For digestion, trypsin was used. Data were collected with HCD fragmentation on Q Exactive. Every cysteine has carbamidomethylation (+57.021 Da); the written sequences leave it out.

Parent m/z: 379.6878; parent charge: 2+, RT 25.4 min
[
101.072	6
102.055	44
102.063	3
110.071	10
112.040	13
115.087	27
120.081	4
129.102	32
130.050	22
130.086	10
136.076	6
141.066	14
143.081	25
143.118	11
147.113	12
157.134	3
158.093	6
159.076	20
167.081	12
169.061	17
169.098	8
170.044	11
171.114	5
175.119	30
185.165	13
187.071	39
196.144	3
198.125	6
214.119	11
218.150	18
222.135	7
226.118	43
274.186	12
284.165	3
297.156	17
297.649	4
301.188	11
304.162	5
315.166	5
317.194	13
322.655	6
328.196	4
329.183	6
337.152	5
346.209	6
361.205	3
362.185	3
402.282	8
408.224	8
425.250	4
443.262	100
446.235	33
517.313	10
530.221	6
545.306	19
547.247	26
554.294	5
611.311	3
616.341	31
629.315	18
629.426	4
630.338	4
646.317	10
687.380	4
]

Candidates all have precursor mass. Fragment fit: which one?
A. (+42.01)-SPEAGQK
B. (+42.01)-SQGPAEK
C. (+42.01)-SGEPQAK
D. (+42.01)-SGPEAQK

(+42.01)-SGEPQAK, choice C.

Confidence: 99%
Labelled peaks: y4 = 443.26 | a1 = 102.06 | b2 = 187.07 | y1-H2O = 129.10 | b1 = 130.05 | a2 = 159.08 | y2 = 218.15 | b2-H2O = 169.06 | int. PQA = 297.16 | y1 = 147.11 | y1-NH3 = 130.09 | y4 2+ = 222.14 | imm Q = 101.07 | y3-NH3 = 329.18 | y3 = 346.21 | y6 2+ = 315.17 | y5-H2O = 554.29 | y3-H2O = 328.20 | y4-H2O = 425.25 | y6-H2O = 611.31